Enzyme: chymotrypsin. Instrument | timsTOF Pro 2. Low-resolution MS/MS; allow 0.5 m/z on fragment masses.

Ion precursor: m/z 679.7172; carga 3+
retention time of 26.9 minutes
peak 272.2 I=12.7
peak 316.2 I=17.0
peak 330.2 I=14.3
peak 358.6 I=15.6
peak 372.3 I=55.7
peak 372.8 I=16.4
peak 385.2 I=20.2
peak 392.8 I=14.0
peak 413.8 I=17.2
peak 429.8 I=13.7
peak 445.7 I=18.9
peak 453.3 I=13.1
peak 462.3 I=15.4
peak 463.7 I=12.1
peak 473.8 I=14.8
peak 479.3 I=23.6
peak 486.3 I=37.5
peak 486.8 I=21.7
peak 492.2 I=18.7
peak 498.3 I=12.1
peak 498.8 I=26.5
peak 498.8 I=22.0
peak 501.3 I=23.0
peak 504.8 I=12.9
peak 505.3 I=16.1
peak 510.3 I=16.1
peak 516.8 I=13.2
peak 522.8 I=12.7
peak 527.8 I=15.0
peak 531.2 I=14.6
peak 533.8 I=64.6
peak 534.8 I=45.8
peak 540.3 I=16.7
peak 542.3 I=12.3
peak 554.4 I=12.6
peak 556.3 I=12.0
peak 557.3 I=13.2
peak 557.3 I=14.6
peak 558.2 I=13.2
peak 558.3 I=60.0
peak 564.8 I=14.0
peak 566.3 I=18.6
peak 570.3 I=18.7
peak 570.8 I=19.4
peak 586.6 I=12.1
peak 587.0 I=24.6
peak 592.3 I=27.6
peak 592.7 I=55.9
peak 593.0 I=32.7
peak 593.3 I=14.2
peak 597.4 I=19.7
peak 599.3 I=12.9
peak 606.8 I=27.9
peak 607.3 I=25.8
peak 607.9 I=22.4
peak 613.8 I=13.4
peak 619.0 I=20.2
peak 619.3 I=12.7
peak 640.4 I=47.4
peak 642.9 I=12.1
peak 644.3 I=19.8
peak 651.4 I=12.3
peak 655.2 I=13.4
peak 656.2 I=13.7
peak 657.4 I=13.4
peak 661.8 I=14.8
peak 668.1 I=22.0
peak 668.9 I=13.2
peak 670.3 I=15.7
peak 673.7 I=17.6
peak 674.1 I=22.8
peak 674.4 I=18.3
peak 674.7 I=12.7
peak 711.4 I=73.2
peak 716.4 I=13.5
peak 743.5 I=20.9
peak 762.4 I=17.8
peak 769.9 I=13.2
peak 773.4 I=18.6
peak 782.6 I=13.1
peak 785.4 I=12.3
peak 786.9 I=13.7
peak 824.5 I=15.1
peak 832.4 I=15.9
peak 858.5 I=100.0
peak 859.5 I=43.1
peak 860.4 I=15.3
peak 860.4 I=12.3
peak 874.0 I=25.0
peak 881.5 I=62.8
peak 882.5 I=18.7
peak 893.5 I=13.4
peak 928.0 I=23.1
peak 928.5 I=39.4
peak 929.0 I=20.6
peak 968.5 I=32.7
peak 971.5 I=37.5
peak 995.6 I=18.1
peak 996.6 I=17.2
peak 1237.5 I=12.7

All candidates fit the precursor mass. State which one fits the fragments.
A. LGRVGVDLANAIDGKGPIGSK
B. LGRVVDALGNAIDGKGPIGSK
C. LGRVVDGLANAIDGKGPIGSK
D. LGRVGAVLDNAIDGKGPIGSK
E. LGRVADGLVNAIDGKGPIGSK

B - LGRVVDALGNAIDGKGPIGSK. Matched b and y ions by option: 13 for A, 17 for B, 14 for C, 14 for D and 14 for E.

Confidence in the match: 0.99
Ion assignments: y8++ at 372.3, y10++ at 486.3, b10++ at 498.3, y5 at 501.3, b11++ at 533.8, y6 at 558.3, y13++ at 607.3, b6 at 640.4, b7 at 711.4, y8 at 743.5, b8 at 824.5, y9 at 858.5, y9 iso1 at 859.5, b18++ at 874.0, b9 at 881.5, b9 iso1 at 882.5, y10 at 971.5, b10 at 995.6